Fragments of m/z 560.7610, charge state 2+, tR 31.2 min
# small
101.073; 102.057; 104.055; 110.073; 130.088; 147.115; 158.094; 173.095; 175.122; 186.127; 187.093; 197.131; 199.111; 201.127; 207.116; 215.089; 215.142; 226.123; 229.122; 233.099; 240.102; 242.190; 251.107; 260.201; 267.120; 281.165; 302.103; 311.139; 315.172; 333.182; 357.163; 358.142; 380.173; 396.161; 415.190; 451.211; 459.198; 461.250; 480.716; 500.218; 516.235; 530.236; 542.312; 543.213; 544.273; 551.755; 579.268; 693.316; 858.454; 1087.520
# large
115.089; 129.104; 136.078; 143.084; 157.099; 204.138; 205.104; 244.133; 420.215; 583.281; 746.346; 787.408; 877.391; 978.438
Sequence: AATMYYSEGK
Conf.: 99%
Not ruled out: none close
Molecular formula: C49H73N11O17S
Explained intensity: 67%
Cleavages seen: 8 of 9
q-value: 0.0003
Order taken from the database: none
Peak assignments:
m/z 102.057: imm E
m/z 104.055: imm M
m/z 115.089: a2
m/z 129.104: y1-H2O
m/z 130.088: y1-NH3
m/z 136.078: imm Y
m/z 143.084: b2
m/z 147.115: y1
m/z 173.095: int(AT)
m/z 186.127: y2-H2O
m/z 204.138: y2
m/z 205.104: int(TM-CO)
m/z 215.089: int(TM-H2O)
m/z 226.123: b3-H2O
m/z 233.099: int(TM)
m/z 244.133: b3
m/z 251.107: int(YS)
m/z 315.172: y3-H2O
m/z 333.182: y3
m/z 357.163: b4-H2O
m/z 420.215: y4
m/z 480.716: y8-H2O++
m/z 516.235: y9-H2O++
m/z 543.213: int(YYSE)
m/z 551.755: p-H2O++
m/z 583.281: y5
m/z 746.346: y6
m/z 877.391: y7
m/z 978.438: y8

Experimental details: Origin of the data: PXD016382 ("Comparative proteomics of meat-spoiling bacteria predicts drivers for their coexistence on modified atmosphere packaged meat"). Experimental condition: material: bacterial cells; medium: meat simulation medium; time: exponential growth phase. Protein cleavage by trypsin. Which instrument and fragmentation? Q Exactive HF-X and HCD.